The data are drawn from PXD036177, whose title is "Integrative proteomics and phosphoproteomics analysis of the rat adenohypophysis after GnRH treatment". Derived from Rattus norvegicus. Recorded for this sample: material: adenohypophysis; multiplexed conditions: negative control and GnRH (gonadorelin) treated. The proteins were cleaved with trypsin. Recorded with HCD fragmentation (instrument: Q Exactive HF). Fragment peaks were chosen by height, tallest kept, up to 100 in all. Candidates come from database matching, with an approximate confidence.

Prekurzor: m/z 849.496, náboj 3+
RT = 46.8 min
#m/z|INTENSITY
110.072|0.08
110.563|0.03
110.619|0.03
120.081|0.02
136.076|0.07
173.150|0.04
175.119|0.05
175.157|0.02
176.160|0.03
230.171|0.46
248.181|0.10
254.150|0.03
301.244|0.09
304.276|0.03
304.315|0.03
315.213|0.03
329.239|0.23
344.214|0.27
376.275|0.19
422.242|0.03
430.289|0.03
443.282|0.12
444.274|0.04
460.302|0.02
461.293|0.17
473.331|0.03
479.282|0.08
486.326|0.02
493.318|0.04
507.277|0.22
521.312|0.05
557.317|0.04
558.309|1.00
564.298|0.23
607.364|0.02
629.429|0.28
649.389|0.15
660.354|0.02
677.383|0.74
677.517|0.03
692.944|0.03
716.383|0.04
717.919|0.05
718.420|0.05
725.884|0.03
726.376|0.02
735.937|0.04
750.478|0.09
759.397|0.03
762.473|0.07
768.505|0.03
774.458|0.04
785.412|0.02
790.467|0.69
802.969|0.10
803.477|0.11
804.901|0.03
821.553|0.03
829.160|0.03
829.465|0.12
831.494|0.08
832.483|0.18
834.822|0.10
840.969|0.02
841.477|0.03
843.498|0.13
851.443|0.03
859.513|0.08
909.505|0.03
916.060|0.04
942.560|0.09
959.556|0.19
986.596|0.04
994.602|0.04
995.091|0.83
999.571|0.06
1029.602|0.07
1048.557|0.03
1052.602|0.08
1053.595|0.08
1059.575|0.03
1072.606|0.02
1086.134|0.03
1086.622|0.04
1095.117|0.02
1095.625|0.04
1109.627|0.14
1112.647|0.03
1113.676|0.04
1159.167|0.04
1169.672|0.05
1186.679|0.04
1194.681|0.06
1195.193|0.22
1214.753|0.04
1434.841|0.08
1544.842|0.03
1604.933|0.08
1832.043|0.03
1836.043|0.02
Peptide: (+229.16)-VNN(+0.98)ASLIGLGYTQSLRPGVK(+229.16) (0.98)
Explained intensity: 49% | Bonds covered: 14 of 19 | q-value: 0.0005 | Taxon: Rattus norvegicus | Precursor neutral mass: 2545.466 Da | Order not shown by the fragments: T12-Q13, S14-R16, P17-V19
Interpreted peaks: 136.076 Imm-Y; 230.171 tag ion; 254.150 PGV internal; 301.244 a1; 315.213 y4 2+; 329.239 b1; 376.275 y1; 443.282 b2; 493.318 y7 2+; 558.309 b3; 629.429 y4; 716.383 b5; 717.919 y11 2+; 718.420 y11 2+ M+1; 768.505 y5-NH3; 774.458 y12 2+; 802.969 y13 2+; 803.477 y13 2+ M+1; 829.465 b6; 843.498 precursor-H2O 3+; 859.513 y14 2+; 916.060 y15 2+; 942.560 b7; 959.556 y16 2+; 995.091 y17 2+; 999.571 b8; 1052.602 y18 2+; 1095.625 b9-NH3; 1109.627 y19 2+; 1112.647 b9; 1169.672 b10; 1214.753 y9; 1434.841 y11; 1604.933 y13